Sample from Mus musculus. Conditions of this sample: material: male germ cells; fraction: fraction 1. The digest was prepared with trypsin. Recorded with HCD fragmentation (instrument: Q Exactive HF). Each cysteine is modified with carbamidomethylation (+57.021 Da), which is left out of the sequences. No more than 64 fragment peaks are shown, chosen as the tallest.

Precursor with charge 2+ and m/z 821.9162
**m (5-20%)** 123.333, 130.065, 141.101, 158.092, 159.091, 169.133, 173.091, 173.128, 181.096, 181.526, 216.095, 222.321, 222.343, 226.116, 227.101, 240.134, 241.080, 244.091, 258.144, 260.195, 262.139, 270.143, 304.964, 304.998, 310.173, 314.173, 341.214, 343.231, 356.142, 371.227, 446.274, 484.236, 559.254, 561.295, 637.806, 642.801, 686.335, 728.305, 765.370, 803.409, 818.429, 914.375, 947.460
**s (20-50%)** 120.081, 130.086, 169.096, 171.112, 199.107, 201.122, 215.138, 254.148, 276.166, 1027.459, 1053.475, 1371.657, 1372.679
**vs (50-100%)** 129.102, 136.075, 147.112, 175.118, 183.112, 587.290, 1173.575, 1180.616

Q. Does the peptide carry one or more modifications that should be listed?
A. None to report.

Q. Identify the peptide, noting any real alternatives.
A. ISAPTPEEKEDWIK, 99%

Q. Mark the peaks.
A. 129.102 = y1-18; 130.086 = y1-17; 147.112 = y1; 159.091 = imm. W; 173.128 = a2; 183.112 = b2-18; 201.122 = b2; 254.148 = b3-18; 260.195 = y2; 270.143 = APT internal; 356.142 = PEE internal; 446.274 = y3; 484.236 = PEEK internal; 561.295 = y4; 587.290 = y9(2+); 637.806 = y10(2+); 686.335 = y11(2+); 728.305 = PEEKED internal; 765.370 = y13(2+); 818.429 = y6; 947.460 = y7; 1173.575 = y9; 1371.657 = y11

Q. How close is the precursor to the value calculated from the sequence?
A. The theoretical value, m/z 821.9198, yields a relative error of -4.4 ppm.

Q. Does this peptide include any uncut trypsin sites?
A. Number missed: 1, directly after K9.